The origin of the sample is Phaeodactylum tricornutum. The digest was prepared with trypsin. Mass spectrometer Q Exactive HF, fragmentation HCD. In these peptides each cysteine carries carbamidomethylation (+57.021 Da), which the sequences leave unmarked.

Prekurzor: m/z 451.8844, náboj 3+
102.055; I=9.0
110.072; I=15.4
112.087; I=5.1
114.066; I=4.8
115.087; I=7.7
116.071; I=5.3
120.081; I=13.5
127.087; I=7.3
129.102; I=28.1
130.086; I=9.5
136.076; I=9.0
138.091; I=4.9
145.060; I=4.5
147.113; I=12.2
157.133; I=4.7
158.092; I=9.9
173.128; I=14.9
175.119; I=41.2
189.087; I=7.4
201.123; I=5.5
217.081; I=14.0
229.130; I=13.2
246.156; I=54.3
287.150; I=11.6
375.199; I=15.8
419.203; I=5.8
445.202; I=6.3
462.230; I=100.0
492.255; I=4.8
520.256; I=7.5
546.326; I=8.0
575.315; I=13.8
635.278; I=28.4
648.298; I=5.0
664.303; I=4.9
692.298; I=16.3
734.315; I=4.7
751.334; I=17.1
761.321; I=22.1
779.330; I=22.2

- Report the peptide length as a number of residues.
  The peptide is 12 residues long.

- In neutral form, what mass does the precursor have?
  The neutral mass is 1352.631 Da, from (m/z − 1.00728) × 3.

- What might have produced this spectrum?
  FRDTN(+0.98)GSISEAR [99%]

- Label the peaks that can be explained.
  102.06 is imm(E), 112.09 is imm(R-NH3), 120.08 is imm(F), 145.06 is internal GS, 158.09 is y1-NH3, 173.13 is internal SI-CO, 175.12 is y1, 189.09 is internal DT-CO, 201.12 is internal SI, 217.08 is internal DT, 229.13 is y2-NH3, 246.16 is y2, 287.15 is b2-NH3, 375.20 is y3, 419.20 is b3, 445.20 is y4-NH3, 462.23 is y4, 492.26 is a4, 520.26 is b4, 575.32 is y5, 635.28 is b5, 664.30 is a6, 692.30 is b6, 751.33 is a7, 761.32 is b7-H2O, 779.33 is b7

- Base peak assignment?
  m/z 462.230 is y4: the last 4 residues (SEAR), charge 1+.

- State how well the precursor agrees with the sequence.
  Calc. m/z 451.8846, error -0.5 ppm.

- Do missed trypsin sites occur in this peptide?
  The sequence shows 1: after R2.

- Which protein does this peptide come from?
  Ribosomal protein/NADH dehydrogenase domain-containing protein (PHATRDRAFT_44596, B7FUM1), residues 81 to 92.